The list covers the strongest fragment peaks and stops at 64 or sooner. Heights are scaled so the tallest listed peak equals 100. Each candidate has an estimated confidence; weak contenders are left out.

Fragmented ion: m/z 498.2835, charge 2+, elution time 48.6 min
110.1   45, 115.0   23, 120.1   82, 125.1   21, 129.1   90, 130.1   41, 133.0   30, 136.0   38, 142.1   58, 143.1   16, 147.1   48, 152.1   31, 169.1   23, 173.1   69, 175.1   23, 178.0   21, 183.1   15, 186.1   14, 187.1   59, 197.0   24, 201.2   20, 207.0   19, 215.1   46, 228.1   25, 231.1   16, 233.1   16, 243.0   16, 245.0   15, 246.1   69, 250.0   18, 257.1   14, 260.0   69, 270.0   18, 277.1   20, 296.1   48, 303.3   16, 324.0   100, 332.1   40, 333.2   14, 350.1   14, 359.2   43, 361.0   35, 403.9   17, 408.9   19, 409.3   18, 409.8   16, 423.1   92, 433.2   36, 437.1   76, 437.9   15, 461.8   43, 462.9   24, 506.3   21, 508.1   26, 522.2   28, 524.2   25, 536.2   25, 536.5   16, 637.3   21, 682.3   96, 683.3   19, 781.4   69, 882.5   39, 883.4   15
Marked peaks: {"682.3": "y(5)", "129.1": "y(1)-18", "246.1": "y(2)", "781.4": "y(6)", "187.1": "a(2)", "296.1": "b(3)-18", "147.1": "y(1)", "215.1": "b(2)", "359.2": "y(3)", "882.5": "y(7)", "136.0": "immonium Y", "522.2": "y(4)", "228.1": "y(2)-18", "197.0": "b(2)-18", "637.3": "b(5)", "683.3": "y(5)+i", "883.4": "y(7)+i"}
Peptide candidates: {"LTVC(+57.02)YIVK": "very strong"}
Chemical formula: C46H78N10O12S
Precursor error: +0.3 ppm
Cleavages seen: 7 of 7
Cleavage: one end was not made by the enzyme

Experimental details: The protease here was trypsin. The technique used to fragment the peptides was HCD. The fragment scans are low resolution (about ±0.5 m/z).